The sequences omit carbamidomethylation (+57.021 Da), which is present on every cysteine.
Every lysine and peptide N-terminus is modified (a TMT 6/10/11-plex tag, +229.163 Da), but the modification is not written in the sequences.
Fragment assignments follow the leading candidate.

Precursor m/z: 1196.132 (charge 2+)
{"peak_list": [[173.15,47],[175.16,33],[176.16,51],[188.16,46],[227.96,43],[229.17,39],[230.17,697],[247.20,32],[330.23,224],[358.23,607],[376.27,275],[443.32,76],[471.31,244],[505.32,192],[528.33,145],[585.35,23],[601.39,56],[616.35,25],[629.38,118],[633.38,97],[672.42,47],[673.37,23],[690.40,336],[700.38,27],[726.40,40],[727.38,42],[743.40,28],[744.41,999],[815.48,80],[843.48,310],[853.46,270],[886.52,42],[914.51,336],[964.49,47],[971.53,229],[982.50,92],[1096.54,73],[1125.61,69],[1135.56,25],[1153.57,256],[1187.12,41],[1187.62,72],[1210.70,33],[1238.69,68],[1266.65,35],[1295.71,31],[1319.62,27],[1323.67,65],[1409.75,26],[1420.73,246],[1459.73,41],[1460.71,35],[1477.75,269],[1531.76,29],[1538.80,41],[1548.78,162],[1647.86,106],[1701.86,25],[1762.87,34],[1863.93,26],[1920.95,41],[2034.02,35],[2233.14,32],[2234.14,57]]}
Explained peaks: 376.27 [y1] | 505.32 [y2] | 633.38 [y3] | 690.40 [y4] | 853.46 [y5] | 982.50 [y6] | 1096.54 [y7] | 1153.57 [y8] | 1266.65 [y9] | 1323.67 [y10] | 1420.73 [y11] | 1477.75 [y12] | 1548.78 [y13] | 1647.86 [y14] | 1762.87 [y15] | 1863.93 [y16] | 1920.95 [y17] | 2034.02 [y18] | 358.23 [b1] | 471.31 [b2] | 528.33 [b3] | 629.38 [b4] | 744.41 [b5] | 843.48 [b6] | 914.51 [b7] | 971.53 [b8] | 1125.61 [b10] | 1238.69 [b11] | 1295.71 [b12] | 1409.75 [b13] | 1538.80 [b14] | 1701.86 [b15] | 616.35 [y3-NH3] | 673.37 [y4-NH3] | 964.49 [y6-H2O] | 1135.56 [y8-H2O] | 1459.73 [y12-H2O] | 1460.71 [y12-NH3] | 1531.76 [y13-NH3] | 726.40 [b5-H2O] | 727.38 [b5-NH3] | 330.23 [a1] | 443.32 [a2] | 601.39 [a4] | 815.48 [a6] | 886.52 [a7] | 1210.70 [a11] | 1187.12 [parent-H2O 2+] | 1187.62 [parent-NH3 2+] | 230.17 [intact tag]
Top candidate: QIGTDVAGPGLGNEYGQEK
Chance of being right: 99%
Monoisotopic mass: 2390.2483 Da | Cleavages seen: 18 of 18 | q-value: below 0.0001 | Source protein: Innexin inx3 (Inx3, Q9VAS7) | Organism: Drosophila melanogaster

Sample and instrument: Organism of origin: Drosophila melanogaster. 18-24 h embryos lysed in NP40 buffer; anti-HA magnetic bead IP; methanol/chloroform precipitation, trypsin digestion, TMT10plex labelling, pooled; MudPIT (C18/SCX) nanoLC-MS/MS with data-dependent HCD on Orbitrap. Sample details: material: embryos; time: 18-24 h after egg laying; extract: anti-HA immunoprecipitation; mixed conditions: BRWD3-HA IP and Oregon-R control IP, 3 replicates each. The peptides result from digestion with trypsin. Instrument: Orbitrap Fusion (fragmentation by HCD).